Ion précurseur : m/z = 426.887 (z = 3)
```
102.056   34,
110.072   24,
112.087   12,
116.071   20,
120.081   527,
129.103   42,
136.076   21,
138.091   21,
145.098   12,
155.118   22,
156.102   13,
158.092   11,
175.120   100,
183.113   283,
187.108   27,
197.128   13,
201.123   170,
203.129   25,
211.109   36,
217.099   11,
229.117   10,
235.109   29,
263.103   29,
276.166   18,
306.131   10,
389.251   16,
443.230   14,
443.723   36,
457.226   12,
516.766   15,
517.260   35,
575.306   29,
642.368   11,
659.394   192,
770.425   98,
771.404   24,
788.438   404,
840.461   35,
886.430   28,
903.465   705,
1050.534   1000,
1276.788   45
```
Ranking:
* EVFDENRLTR (very strong)
Cleavages seen: 8 of 9 | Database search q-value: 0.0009 | Protein match: E3 ubiquitin-protein ligase NEDD4-like (NEDD4L, Q96PU5) | Position in protein: 92-101 | Species: Homo sapiens | Residues whose order the peaks leave open: N6-R7
Annotation:
* 1050.534 = y8
* 903.465 = y7
* 120.081 = immonium F
* 788.438 = y6
* 659.394 = y5
* 201.123 = a2
* 175.120 = y1
* 770.425 = y6-H2O
* 211.109 = b2-H2O
* 443.723 = y7-NH3++
* 517.260 = y8-NH3++
* 102.056 = a1
* 263.103 = int. FD
* 235.109 = int. FD-CO
* 575.306 = y9++
* 886.430 = y7-NH3
* 771.404 = y6-NH3
* 276.166 = y2
* 389.251 = y3
* 516.766 = y8-H2O++
* 443.230 = y7-H2O++
* 112.087 = immonium R-NH3
* 642.368 = y5-NH3
* 158.092 = y1-NH3
* 229.117 = b2

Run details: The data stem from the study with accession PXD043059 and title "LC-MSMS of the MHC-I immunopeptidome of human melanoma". The sample was sourced from Homo sapiens. The sample: extract: MHC class I immunoprecipitated peptides. The workflow contained no protease digestion step. Which instrument? orbitrap.